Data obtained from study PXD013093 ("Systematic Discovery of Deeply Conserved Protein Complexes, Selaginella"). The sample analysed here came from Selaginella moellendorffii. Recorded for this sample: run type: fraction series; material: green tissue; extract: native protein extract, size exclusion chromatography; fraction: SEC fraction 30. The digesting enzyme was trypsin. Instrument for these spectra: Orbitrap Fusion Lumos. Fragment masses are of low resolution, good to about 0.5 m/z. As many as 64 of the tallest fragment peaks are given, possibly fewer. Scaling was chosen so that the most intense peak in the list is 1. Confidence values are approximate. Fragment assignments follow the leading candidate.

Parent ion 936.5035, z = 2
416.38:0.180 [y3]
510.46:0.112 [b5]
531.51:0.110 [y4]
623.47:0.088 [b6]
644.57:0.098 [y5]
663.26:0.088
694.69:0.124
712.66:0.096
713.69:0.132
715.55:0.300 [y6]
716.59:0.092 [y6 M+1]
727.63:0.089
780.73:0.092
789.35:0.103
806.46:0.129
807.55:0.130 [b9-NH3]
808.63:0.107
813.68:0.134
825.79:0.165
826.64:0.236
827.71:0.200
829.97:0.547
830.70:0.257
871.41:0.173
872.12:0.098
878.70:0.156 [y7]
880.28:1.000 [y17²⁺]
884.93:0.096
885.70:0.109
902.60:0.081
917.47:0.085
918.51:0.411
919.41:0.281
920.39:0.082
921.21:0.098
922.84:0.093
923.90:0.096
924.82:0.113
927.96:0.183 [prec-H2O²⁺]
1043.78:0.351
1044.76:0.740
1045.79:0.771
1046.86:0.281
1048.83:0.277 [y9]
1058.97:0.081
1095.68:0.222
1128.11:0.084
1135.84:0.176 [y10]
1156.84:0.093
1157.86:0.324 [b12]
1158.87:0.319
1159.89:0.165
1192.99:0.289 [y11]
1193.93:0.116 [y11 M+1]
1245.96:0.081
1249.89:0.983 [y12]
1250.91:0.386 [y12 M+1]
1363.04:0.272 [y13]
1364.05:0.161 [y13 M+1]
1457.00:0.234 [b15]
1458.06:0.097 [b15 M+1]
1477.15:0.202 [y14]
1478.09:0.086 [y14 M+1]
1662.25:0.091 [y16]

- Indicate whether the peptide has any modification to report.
  No, none to report.

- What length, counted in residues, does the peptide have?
  It contains 18 residues.

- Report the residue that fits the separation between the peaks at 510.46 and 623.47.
  The gap is 113.01, which matches leucine or isoleucine (L/I), residue mass 113.08.

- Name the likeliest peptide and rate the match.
  1. LPGQNLGGSLGYALDQLR | 0.99

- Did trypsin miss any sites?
  There are none.

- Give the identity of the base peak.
  m/z 880.28 is y17²⁺: the last 17 residues (PGQNLGGSLGYALDQLR), charge 2+.